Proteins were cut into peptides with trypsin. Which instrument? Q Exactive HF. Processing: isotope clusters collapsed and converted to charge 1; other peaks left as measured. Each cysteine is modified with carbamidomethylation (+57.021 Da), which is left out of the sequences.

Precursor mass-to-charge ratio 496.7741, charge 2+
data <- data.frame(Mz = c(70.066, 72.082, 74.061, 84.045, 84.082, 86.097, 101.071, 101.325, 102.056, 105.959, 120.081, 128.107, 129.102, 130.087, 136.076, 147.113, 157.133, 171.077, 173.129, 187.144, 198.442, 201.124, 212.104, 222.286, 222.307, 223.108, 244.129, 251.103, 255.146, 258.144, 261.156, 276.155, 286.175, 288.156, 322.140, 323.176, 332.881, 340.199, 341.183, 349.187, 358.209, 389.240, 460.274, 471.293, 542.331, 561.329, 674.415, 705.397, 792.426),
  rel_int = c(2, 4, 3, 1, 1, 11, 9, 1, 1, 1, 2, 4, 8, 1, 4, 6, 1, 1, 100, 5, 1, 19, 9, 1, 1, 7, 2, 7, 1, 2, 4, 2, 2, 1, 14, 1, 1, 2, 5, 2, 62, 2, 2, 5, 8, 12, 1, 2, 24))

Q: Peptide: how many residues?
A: Residues: 9.

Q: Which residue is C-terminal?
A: Lysine, symbol K.

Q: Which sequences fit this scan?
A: TVSYALPNK
P(correct): 0.99
Not ruled out: none close

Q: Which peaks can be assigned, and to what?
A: 70.066 -> imm(P) | 72.082 -> imm(V) | 74.061 -> a1 | 84.082 -> imm(K-NH3) | 86.097 -> imm(L/I) | 129.102 -> y1-H2O | 130.087 -> y1-NH3 | 136.076 -> imm(Y) | 147.113 -> y1 | 173.129 -> a2 | 201.124 -> b2 | 212.104 -> internal PN | 223.108 -> internal SY-CO | 244.129 -> y2-NH3 | 251.103 -> internal SY | 261.156 -> y2 | 288.156 -> b3 | 322.140 -> internal SYA | 340.199 -> y3-H2O | 341.183 -> y3-NH3 | 358.209 -> y3 | 471.293 -> y4 | 542.331 -> y5 | 705.397 -> y6 | 792.426 -> y7